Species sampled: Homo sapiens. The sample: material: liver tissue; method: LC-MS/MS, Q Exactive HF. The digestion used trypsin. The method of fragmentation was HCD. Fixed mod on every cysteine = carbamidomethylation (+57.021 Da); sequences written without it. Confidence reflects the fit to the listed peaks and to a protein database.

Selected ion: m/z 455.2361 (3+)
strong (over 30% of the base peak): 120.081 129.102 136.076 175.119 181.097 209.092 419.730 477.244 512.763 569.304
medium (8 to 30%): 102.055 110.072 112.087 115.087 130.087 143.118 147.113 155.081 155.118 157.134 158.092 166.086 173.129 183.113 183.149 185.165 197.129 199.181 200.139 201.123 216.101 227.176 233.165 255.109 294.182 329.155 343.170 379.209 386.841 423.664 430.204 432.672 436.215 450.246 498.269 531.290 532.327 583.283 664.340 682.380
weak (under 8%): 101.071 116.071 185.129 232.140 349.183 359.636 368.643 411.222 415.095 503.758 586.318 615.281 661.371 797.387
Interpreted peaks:
102.055: a1
112.087: immonium R-NH3
120.081: immonium F
157.134: internal IA-CO
158.092: y1-NH3
175.119: y1
185.129: internal IA
209.092: b2-H2O
343.170: internal AN[Deamidated]R
349.183: y3
411.222: b4
419.730: y7(2+)
436.215: y4
477.244: y8(2+)
503.758: y9-H2O(2+)
512.763: y9(2+)
569.304: y10(2+)
583.283: y5
664.340: b6-H2O
Proposed peptide: EPIAN[Deamidated]RVFSSSR, high
Mods: deamidation on N5
Protein match: NAD kinase 2, mitochondrial (NADK2, Q4G0N4)
Residues: 379-390
Order not fixed by the main ion series: E1-P2, R6-V7